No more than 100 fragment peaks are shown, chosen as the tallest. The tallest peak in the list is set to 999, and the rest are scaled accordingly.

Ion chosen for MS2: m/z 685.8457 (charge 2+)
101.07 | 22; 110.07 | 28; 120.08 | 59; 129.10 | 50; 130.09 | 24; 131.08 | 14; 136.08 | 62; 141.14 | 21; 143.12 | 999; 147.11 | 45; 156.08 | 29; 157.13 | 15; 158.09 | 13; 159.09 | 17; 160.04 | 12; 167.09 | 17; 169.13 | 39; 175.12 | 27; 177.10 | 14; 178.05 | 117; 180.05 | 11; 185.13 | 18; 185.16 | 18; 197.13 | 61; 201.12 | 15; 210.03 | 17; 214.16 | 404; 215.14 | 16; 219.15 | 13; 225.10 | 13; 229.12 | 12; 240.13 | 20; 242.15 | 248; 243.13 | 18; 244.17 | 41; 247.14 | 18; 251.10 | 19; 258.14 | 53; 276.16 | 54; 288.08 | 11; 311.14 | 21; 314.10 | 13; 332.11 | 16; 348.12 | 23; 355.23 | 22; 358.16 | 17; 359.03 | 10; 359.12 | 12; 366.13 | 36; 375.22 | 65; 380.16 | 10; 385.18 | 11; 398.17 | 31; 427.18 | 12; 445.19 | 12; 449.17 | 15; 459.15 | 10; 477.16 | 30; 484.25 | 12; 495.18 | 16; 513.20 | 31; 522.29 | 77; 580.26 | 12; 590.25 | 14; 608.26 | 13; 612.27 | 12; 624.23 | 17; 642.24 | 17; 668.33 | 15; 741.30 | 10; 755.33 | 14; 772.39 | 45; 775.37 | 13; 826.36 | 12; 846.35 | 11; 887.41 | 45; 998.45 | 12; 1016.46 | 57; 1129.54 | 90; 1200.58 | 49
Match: (+57.02)-IALEDSYFVEK - 0.90
Theoretical neutral mass: 1369.6765 Da | Explained intensity: 77% | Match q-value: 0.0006 | Stretches of unproven order: S6-Y7
Labelled peaks: a1 = 143.12, a2 = 214.16, b2 = 242.15, y9 = 1129.54, y4 = 522.29, y3 = 375.22, immonium Y = 136.08, immonium F = 120.08, y8 = 1016.46, y2 = 276.16, y2-H2O = 258.14, y1-H2O = 129.10, y10 = 1200.58, y7 = 887.41, y6 = 772.39, y1 = 147.11, DSY internal = 366.13, SYF internal = 398.17, DSYF internal = 513.20, y1-NH3 = 130.09, DSY-H2O internal = 348.12, b3 = 355.23, YF internal = 311.14, SY internal = 251.10, AL internal = 185.13, FV internal = 247.14, LED internal = 358.16, EDS internal = 332.11, EDSY internal = 495.18, VE-CO internal = 201.12, AL-CO internal = 157.13, b6-H2O = 668.33, FV-CO internal = 219.15, EDS-H2O internal = 314.10, VE internal = 229.12, LEDS internal = 445.19, y8-H2O = 998.45, SYF-H2O internal = 380.16

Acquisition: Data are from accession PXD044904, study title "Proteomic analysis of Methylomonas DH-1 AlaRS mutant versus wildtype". Sample species: Methylomonas sp. The study asks why a single-point mutation (L219M) in alanyl-tRNA synthetase raises lactate tolerance in the methanotroph Methylomonas sp. DH-1. Whole-cell proteomes of strains carrying wild-type AlaRS or AlaRS L219M were compared under normal growth and lactate stress. Sample details: strain: DH-1; material: cells; medium: nitrate mineral salts medium with 20% methane. The sample was digested using trypsin. Acquired on Q Exactive Plus with HCD.